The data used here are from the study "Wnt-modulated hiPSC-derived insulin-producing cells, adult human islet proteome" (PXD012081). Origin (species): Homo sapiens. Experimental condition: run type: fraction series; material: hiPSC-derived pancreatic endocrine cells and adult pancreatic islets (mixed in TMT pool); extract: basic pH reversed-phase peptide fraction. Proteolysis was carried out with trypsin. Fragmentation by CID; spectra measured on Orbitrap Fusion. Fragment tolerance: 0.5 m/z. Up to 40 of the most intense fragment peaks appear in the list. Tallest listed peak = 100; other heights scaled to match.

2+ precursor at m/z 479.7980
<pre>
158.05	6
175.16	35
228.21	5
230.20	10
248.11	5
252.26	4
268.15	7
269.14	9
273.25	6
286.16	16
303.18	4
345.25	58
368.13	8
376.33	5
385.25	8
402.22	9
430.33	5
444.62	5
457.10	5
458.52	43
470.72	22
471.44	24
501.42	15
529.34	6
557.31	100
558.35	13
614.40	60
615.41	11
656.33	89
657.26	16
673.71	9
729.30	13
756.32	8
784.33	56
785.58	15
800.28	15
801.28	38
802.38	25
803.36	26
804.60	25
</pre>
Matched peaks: 158.05 (y1-NH3) | 175.16 (y1) | 345.25 (y3) | 385.25 (b2-NH3) | 402.22 (b2) | 470.72 (parent-H2O++) | 557.31 (y5) | 558.35 (y5 isotope) | 614.40 (b4) | 615.41 (b4 isotope)
Peptide: [TMT6plex]-GDIVIGR
How sure: 60%
Observed mass: 957.581 Da